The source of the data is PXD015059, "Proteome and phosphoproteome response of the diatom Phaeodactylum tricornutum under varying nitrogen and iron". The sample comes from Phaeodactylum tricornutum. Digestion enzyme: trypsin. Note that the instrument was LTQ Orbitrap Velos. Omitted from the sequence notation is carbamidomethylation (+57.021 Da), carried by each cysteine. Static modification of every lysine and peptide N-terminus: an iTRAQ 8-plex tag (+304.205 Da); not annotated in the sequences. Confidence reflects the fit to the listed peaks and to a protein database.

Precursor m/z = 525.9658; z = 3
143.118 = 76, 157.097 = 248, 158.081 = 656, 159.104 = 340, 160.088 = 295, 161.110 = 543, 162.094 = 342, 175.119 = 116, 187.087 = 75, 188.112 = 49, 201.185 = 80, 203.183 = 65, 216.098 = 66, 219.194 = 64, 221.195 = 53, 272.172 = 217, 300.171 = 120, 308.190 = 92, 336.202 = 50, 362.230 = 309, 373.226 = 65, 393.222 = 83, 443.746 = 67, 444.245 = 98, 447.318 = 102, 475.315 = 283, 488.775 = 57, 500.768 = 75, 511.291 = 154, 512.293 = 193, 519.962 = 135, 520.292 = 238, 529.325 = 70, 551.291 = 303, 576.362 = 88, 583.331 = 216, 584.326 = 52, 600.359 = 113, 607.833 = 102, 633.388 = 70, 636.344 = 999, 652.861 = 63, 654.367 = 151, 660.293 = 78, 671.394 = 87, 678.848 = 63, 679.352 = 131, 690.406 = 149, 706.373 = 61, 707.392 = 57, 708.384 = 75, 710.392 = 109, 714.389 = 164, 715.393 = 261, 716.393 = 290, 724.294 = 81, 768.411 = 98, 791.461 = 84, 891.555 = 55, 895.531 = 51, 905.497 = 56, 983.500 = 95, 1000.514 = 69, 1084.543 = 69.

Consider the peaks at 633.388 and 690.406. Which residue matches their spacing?
The gap comes to 57.018. The residue that fits is glycine (G), residue mass 57.021.

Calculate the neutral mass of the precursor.
Take the m/z, subtract 1.00728, multiply what remains by 3, and you get 1574.876 Da.

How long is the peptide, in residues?
Its length is 13 residues.

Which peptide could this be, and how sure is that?
GITGGTNAATRPR
Estimated probability: 0.99

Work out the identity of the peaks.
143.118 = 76 [unassigned], 157.097 = 248 [unassigned], 158.081 = 656 [unassigned], 159.104 = 340 [unassigned], 160.088 = 295 [unassigned], 161.110 = 543 [unassigned], 162.094 = 342 [unassigned], 175.119 = 116 [y1], 187.087 = 75 [unassigned], 188.112 = 49 [unassigned], 201.185 = 80 [unassigned], 203.183 = 65 [unassigned], 216.098 = 66 [internal TGG], 219.194 = 64 [unassigned], 221.195 = 53 [unassigned], 272.172 = 217 [y2], 300.171 = 120 [unassigned], 308.190 = 92 [unassigned], 336.202 = 50 [y6++], 362.230 = 309 [b1], 373.226 = 65 [unassigned], 393.222 = 83 [y7++], 443.746 = 67 [y8++], 444.245 = 98 [unassigned], 447.318 = 102 [a2], 475.315 = 283 [b2], 488.775 = 57 [unassigned], 500.768 = 75 [y10++], 511.291 = 154 [unassigned], 512.293 = 193 [y4-NH3], 519.962 = 135 [prec-H2O+++], 520.292 = 238 [prec-NH3+++], 529.325 = 70 [y4], 551.291 = 303 [y11++], 576.362 = 88 [b3], 583.331 = 216 [y5-NH3], 584.326 = 52 [unassigned], 600.359 = 113 [y5], 607.833 = 102 [y12++], 633.388 = 70 [b4], 636.344 = 999 [unassigned], 652.861 = 63 [b11++], 654.367 = 151 [y6-NH3], 660.293 = 78 [unassigned], 671.394 = 87 [y6], 678.848 = 63 [unassigned], 679.352 = 131 [unassigned], 690.406 = 149 [b5], 706.373 = 61 [unassigned], 707.392 = 57 [unassigned], 708.384 = 75 [unassigned], 710.392 = 109 [unassigned], 714.389 = 164 [unassigned], 715.393 = 261 [unassigned], 716.393 = 290 [unassigned], 724.294 = 81 [unassigned], 768.411 = 98 [y7-NH3], 791.461 = 84 [b6], 891.555 = 55 [unassigned], 895.531 = 51 [unassigned], 905.497 = 56 [b7], 983.500 = 95 [y10-NH3], 1000.514 = 69 [y10], 1084.543 = 69 [y11-NH3].

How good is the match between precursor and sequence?
Error -2.5 ppm vs. calculated m/z 525.9671.